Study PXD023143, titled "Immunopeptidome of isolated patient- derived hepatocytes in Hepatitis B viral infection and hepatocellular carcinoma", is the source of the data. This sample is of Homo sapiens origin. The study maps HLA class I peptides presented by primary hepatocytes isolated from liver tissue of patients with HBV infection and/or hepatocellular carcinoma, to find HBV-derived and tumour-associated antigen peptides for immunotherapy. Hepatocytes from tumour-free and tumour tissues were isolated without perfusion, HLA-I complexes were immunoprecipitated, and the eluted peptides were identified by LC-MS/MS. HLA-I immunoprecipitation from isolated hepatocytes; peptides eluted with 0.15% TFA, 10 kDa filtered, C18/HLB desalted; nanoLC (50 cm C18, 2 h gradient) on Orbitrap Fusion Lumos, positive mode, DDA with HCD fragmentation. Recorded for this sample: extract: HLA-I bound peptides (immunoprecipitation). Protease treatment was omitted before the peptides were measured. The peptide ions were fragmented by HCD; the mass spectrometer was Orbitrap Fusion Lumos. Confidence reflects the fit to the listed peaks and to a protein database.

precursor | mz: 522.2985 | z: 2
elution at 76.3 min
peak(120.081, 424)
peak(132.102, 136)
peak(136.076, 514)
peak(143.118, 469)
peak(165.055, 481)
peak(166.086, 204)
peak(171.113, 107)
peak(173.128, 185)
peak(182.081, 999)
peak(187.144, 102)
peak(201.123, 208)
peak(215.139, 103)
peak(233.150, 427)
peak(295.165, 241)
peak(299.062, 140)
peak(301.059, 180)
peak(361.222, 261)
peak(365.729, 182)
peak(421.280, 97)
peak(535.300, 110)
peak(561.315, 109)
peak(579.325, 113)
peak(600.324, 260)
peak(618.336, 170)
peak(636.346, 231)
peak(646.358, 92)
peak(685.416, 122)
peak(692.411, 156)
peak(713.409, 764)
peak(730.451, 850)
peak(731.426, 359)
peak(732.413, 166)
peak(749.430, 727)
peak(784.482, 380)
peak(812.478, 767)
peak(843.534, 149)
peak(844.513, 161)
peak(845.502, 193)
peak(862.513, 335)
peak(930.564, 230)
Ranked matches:
1. GLNLHTLLY (confidence 99%)
PTMs: none
Calculated mass: 1042.5811 Da
Share of listed intensity explained: 38%
Cleavages seen: 6 of 8
From protein: Basement membrane-specific heparan sulfate proteoglycan core protein (HSPG2, P98160)
Position in protein: 4045-4053
Organism: Homo sapiens
Stretches of unproven order: G1-L2, N3-L4
Marked peaks:
- y1, 182.081
- b7, 749.430
- imm Y, 136.076
- a2, 143.118
- b7-H2O, 731.426
- b8, 862.513
- y2, 295.165
- b6, 636.346
- b6-H2O, 618.336
- b5, 535.300
- b2, 171.113
- TL internal, 215.139
- TL-CO internal, 187.144
- y5, 646.358